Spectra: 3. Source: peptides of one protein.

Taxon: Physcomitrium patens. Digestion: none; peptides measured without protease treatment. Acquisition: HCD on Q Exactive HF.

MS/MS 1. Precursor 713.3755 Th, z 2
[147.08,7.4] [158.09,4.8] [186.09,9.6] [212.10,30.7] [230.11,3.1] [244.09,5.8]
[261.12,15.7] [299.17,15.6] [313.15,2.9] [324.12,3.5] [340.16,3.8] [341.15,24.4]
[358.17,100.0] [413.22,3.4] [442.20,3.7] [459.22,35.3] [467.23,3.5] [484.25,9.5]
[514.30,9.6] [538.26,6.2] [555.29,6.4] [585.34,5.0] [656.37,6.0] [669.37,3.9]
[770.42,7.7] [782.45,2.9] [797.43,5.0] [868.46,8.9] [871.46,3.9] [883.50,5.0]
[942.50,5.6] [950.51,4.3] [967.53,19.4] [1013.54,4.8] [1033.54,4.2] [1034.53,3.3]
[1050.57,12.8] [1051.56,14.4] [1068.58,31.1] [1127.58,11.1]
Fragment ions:
m/z 358.17: y3
m/z 459.22: y4
m/z 1068.58: b11
m/z 212.10: internal PN
m/z 341.15: y3-NH3
m/z 967.53: b10
m/z 261.12: y2
m/z 299.17: b3
m/z 1051.56: b11-NH3
m/z 1050.57: b11-H2O
m/z 1127.58: y11
m/z 186.09: b2
m/z 484.25: b5
m/z 868.46: b9
m/z 147.08: y1
m/z 555.29: b6
m/z 538.26: b6-NH3
m/z 244.09: y2-NH3
m/z 942.50: y9
m/z 797.43: b8
m/z 158.09: a2
m/z 1013.54: y10
m/z 950.51: b10-NH3
m/z 871.46: y8
m/z 340.16: y3-H2O
m/z 442.20: y4-NH3
m/z 467.23: b5-NH3
m/z 413.22: b4
m/z 313.15: internal TPN
Candidates, best first: {"NALNAAKNAVTPNQ": "99%"}

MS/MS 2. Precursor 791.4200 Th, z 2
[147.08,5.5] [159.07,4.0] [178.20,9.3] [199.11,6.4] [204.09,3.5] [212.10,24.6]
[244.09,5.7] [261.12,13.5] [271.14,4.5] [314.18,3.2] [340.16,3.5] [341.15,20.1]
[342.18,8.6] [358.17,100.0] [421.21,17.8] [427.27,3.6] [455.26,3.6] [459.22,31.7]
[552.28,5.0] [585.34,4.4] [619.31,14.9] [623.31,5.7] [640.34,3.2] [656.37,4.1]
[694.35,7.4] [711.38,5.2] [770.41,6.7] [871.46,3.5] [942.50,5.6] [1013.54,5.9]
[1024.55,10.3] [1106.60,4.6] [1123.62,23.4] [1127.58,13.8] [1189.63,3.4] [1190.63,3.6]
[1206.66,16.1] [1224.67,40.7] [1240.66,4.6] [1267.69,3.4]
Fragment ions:
m/z 358.17: y3
m/z 1224.67: b13
m/z 459.22: y4
m/z 212.10: internal PN
m/z 1123.62: b12
m/z 341.15: y3-NH3
m/z 1206.66: b13-H2O
m/z 1127.58: y11
m/z 261.12: y2
m/z 1024.55: b11
m/z 342.18: b4
m/z 694.35: b8-NH3
m/z 199.11: internal TP
m/z 1013.54: y10
m/z 623.31: b7-NH3
m/z 244.09: y2-NH3
m/z 942.50: y9
m/z 147.08: y1
m/z 711.38: b8
m/z 552.28: b6-NH3
m/z 1106.60: b12-NH3
m/z 1240.66: y12
m/z 271.14: b3
m/z 427.27: a5
m/z 455.26: b5
m/z 340.16: y3-H2O
m/z 871.46: y8
m/z 314.18: a4
m/z 640.34: b7
Candidates, best first: {"VGNALNAAKNAVTPNQ": "99%"}

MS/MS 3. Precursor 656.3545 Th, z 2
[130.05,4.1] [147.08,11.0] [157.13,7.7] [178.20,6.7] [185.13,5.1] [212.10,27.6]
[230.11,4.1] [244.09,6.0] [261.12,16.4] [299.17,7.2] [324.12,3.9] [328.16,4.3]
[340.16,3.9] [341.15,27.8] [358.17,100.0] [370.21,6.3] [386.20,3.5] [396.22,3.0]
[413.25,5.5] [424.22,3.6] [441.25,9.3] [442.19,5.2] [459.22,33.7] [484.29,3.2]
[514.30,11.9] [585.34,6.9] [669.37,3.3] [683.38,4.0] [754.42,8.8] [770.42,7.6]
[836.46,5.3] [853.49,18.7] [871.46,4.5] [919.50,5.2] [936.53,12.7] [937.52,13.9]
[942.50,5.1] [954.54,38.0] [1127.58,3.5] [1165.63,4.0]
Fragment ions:
m/z 358.17: y3
m/z 954.54: b10
m/z 459.22: y4
m/z 341.15: y3-NH3
m/z 212.10: internal PN
m/z 853.49: b9
m/z 261.12: y2
m/z 937.52: b10-NH3
m/z 936.53: b10-H2O
m/z 147.08: y1
m/z 441.25: b5
m/z 754.42: b8
m/z 157.13: a2
m/z 299.17: b3
m/z 370.21: b4
m/z 244.09: y2-NH3
m/z 413.25: a5
m/z 836.46: b9-NH3
m/z 442.19: y4-NH3
m/z 185.13: b2
m/z 942.50: y9
m/z 871.46: y8
m/z 130.05: y1-NH3
m/z 683.38: b7
m/z 1165.63: b12
m/z 340.16: y3-H2O
m/z 424.22: b5-NH3
m/z 1127.58: y11
m/z 386.20: internal NAVT
Candidates, best first: {"ALNAAKNAVTPNQ": "99%"}

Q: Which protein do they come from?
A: Uncharacterized protein (LOC112290713, A9S6V7).

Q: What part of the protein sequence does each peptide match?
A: VGNALNAAKNAVTPNQ (124-139), NALNAAKNAVTPNQ (126-139), ALNAAKNAVTPNQ (127-139).

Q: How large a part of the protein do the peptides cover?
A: The peptides cover 16 of the 139 residues, i.e. 12%.